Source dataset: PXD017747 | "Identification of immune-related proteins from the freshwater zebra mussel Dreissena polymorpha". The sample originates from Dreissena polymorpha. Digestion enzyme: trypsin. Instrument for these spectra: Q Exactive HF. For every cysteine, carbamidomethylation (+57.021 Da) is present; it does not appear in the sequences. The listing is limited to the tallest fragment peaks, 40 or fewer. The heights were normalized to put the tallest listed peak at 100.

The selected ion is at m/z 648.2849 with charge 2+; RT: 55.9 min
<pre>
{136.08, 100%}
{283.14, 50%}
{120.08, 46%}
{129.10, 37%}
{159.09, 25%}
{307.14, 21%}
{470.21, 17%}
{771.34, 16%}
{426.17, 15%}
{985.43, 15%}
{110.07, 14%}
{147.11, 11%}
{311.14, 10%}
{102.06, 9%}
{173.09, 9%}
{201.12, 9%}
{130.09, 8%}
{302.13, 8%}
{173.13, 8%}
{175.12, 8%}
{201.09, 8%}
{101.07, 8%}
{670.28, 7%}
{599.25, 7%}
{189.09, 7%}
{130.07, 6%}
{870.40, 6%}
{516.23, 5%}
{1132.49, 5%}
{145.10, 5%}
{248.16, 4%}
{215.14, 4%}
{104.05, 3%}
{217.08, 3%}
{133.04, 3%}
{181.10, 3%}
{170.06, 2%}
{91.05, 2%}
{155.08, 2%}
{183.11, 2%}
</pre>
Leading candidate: YFDVTAEYCK
Assignment confidence: confident
Modifications: only the fixed ones
Calculated mass: 1294.5540 Da
Precursor mass error: +1.0 ppm
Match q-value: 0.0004
Neutral mass: 1294.555 Da
Residues the ladder does not order: none
Labelled peaks:
m/z 147.11: y1 +K
m/z 307.14: y2 +C
m/z 470.21: y3 +Y
m/z 599.25: y4 +E
m/z 670.28: y5 +A
m/z 771.34: y6 +T
m/z 870.40: y7 +V
m/z 985.43: y8 +D
m/z 1132.49: y9 +F
m/z 311.14: b2 +YF
m/z 426.17: b3 +D
m/z 129.10: y1-H2O
m/z 130.09: y1-NH3
m/z 283.14: a2
m/z 145.10: internal TA-CO
m/z 155.08: internal TA-H2O
m/z 173.09: internal TA
m/z 173.13: internal VT-CO
m/z 183.11: internal VT-H2O
m/z 201.09: internal AE
m/z 201.12: internal VT
m/z 302.13: internal TAE
m/z 102.06: immonium E
m/z 120.08: immonium F
m/z 133.04: immonium C(cam)
m/z 136.08: immonium Y